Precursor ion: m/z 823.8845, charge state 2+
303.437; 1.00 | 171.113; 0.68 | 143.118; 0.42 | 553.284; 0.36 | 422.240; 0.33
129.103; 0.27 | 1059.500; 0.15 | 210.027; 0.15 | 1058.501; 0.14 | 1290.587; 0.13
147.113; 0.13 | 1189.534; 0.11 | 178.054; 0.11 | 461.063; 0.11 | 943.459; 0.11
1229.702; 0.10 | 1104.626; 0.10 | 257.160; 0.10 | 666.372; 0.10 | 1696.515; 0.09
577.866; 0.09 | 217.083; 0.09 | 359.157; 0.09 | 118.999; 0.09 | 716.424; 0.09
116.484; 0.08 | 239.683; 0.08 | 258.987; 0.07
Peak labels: y1 at 147.113; y3 at 422.240; y4 at 553.284; y5 at 666.372; y7 at 943.459; y8 at 1058.501; y9 at 1189.534; y10 at 1290.587; b2 at 171.113; y1-H2O at 129.103; y2-H2O at 257.160; a2 at 143.118; internal-DT at 217.083; internal-AADT at 359.157; y8 iso1 at 1059.500
Possible identities:
#1 VAADTMDNYLMFQK (0.99)
Theoretical neutral mass: 1645.7480 Da
Precursor error: +3.9 ppm
Bonds covered: 9 of 13
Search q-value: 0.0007
Source protein: RRM domain-containing protein (Dvir\GJ23050, B4M178)
Position in protein: 107-120
Precursor neutral mass: 1645.754 Da
Order not shown by the fragments: V1-A2, A3-D4, N8-Y9, F12-Q13

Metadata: The sample was sourced from Drosophila virilis. FLAG pull-down; on-bead trypsin digestion, reduction, alkylation, desalting; Ultimate 3000 nanoLC, 15 cm ReproSil C18-AQ column, 50-min acetonitrile gradient; Q Exactive HF, data-dependent top-10 acquisition, label-free. Sample conditions: treatment: FLAG pull-down of MSL2vir-FLAG; extract: anti-FLAG affinity purification, on-bead tryptic digest. Digestion protease: trypsin. Tandem mass spectra were obtained on Q Exactive HF by means of HCD fragmentation.